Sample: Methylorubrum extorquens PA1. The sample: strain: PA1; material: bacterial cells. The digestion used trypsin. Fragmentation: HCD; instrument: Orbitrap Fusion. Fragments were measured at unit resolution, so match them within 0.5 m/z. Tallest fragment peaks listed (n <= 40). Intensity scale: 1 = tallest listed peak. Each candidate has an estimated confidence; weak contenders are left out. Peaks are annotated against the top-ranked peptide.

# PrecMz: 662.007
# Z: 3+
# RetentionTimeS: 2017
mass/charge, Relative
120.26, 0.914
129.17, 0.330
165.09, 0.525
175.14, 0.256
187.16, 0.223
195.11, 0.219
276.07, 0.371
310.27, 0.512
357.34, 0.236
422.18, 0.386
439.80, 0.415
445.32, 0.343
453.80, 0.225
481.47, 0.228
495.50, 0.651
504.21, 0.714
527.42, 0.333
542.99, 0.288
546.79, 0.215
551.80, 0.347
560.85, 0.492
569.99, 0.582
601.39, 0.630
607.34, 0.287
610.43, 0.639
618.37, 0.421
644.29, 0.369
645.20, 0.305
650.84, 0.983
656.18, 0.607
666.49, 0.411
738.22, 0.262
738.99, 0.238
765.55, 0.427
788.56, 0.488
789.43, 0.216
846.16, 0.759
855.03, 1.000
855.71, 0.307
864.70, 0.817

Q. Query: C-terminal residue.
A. Lysine [K].

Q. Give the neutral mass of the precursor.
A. The m/z less the proton mass (1.00728), all multiplied by 3, is 1982.999 Da.

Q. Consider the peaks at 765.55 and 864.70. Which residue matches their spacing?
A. A residue mass of 99.07, that of valine (V), matches the observed gap of 99.15.

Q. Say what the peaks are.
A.
y17^2: 855.03
imm F: 120.26
y8: 864.70
b10^2: 504.21
b12^2: 610.43
p-H2O^3: 656.18
y2: 310.27
b11^2: 560.85
b16^2: 788.56
y7: 765.55
y6: 666.49
b5: 527.42
b9^2: 453.80

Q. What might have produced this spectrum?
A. FQGGHNAGHTLVVGEAVYK
Reliability: secure, 99%

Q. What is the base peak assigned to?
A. Peak m/z 855.03 -> y17^2: the last 17 residues (GGHNAGHTLVVGEAVYK), charge 2+.

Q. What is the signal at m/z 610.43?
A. The signal at m/z 610.43 is annotated b12^2: the first 12 residues (FQGGHNAGHTLV), charge 2+.